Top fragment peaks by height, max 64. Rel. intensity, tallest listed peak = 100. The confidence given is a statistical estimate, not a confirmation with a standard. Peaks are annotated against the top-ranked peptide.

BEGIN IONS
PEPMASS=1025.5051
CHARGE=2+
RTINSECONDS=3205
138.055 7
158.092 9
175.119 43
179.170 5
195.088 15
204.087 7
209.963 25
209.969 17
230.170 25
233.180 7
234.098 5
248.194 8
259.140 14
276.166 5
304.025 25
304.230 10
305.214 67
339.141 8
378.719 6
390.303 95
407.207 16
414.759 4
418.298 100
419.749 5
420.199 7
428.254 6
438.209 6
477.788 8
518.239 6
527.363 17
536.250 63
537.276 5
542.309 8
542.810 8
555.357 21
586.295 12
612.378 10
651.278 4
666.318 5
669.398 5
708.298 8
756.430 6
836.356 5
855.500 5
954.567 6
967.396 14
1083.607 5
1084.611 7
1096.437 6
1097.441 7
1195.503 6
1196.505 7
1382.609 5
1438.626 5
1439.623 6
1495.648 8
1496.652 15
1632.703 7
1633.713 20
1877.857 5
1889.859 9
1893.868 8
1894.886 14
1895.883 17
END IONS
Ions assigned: 158.09 is y1-NH3, 175.12 is y1, 195.09 is HG internal, 259.14 is y2-NH3, 276.17 is y2, 305.21 is intact tag, 339.14 is HGGS internal, 390.30 is a1, 407.21 is y3, 418.30 is b1, 518.24 is y4-H2O, 527.36 is a2, 536.25 is y4, 542.31 is b8²⁺, 542.81 is b8²⁺ iso1, 555.36 is b2, 612.38 is b3, 651.28 is y5, 669.40 is b4, 708.30 is y6, 756.43 is b5, 836.36 is y7, 855.50 is b6, 954.57 is b7, 967.40 is y8, 1083.61 is b8, 1084.61 is b8 iso1, 1096.44 is y9, 1097.44 is y9 iso1, 1195.50 is y10, 1196.51 is y10 iso1, 1438.63 is y13, 1439.62 is y13 iso1, 1495.65 is y14, 1496.65 is y14 iso1, 1632.70 is y15
Peptide call: (tmtpro)-IHGGSVVEMQGDEMTR (confidence 0.99)
Chemical formula: C78[13C]7H141N23[15N]2O29S2 | Calculated monoisotopic mass: 2048.9944 Da | Backbone bonds with an ion: 15 of 15 | Protein's organism: Rattus norvegicus | Residues the ladder does not order: none

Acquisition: Taxonomy: Rattus norvegicus. The protease here was trypsin. The instrument was Q Exactive HF, and the fragmentation method was HCD.